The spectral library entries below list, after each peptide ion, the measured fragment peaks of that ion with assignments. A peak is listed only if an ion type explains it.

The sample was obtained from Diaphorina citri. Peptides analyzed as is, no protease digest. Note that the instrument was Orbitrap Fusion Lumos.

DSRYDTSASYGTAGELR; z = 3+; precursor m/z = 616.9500
136.076 100 immonium Y
175.120 14 y1
288.203 23 y2
343.189 16 y7-18^2
474.267 44 y4
545.305 48 y5
637.251 15 b5
646.353 30 y6
685.364 34 y7-18
703.373 97 y7
738.302 13 b6
825.330 23 b7
848.426 15 y8-18
868.377 31 a8
896.374 28 b8
935.463 12 y9-18
953.472 18 y9
965.390 35 b9-18
983.406 41 b9
Certainty: high, 99%

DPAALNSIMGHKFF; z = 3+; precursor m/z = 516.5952
104.053 26 immonium M
110.072 32 immonium H
120.081 72 immonium F
157.134 18 internal-AL-28
166.087 20 y1
173.129 16 internal-SI-28
185.092 100 a2
185.129 14 internal-AL
201.124 15 internal-SI
213.088 57 b2
228.135 19 internal-LN
240.135 17 internal-PAA
266.113 19 b3-18
266.161 15 internal-HK
284.124 72 b3
313.155 28 y2
315.167 17 internal-LNS
323.183 18 internal-GHK
355.162 34 b4
383.689 26 y6^2
386.207 15 internal-ALNS
441.254 32 y3
454.224 33 internal-MGHK
468.247 23 b5
470.250 20 internal-GHKF
478.253 21 y13^3
540.769 31 y9^2
554.297 18 internal-PAALNS
578.313 17 y4
632.829 27 y11^2
635.333 49 y5
651.318 17 b7-18
668.348 22 y12^2
668.851 27 y12^2 M+1
669.327 40 b7
766.374 83 y6
879.459 19 y7
966.482 22 y8
1080.528 29 y9
Certainty: high, 99%

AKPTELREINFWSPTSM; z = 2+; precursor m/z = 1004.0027
120.080 6 immonium F
150.058 7 y1
159.091 13 immonium W
171.113 18 internal-PT-28
181.097 7 internal-PT-18
183.112 6 b2-17
185.091 10 internal-SP
189.087 8 internal-TS
199.107 38 internal-PT
200.139 31 b2
237.090 19 y2
268.129 21 internal-SPT-18
286.139 16 internal-SPT
338.137 12 y3
373.172 8 internal-SPTS
417.179 9 y4-18
435.190 100 y4
522.222 34 y5
786.907 12 b13^2
787.411 14 b13^2 M+1
1038.590 9 b9
1152.637 10 b10
1271.705 10 a11
1299.701 15 b11
1457.794 14 a12
1458.793 16 a12 M+1
1485.787 21 b12
1486.784 27 b12 M+1
1544.823 14 a13
1554.803 18 b13-18
1555.803 24 b13-18 M+1
1572.810 31 b13
1573.815 37 b13 M+1
Certainty: high, 98%

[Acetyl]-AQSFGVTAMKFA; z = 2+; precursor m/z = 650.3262
101.071 23 immonium Q
114.055 20 b1
120.081 70 immonium F
201.124 17 internal-VT
214.118 10 a2
237.124 53 y2
242.114 61 b2
260.143 20 internal-MK
311.136 100 b3-18
329.146 44 b3
329.184 11 internal-GVTA
365.219 49 y3
432.229 27 internal-TAMK
458.204 54 b4-18
476.212 19 b4
496.260 29 y4
533.236 60 b5
567.299 14 y5
584.795 11 y11-18^2
585.296 12 y11-18^2 M+1
668.345 45 y6
715.342 17 b7-18
733.359 11 b7
767.415 14 y7
786.378 46 b8-18
824.437 84 y8
971.502 27 y9
1058.535 47 y10
Certainty: high, 99%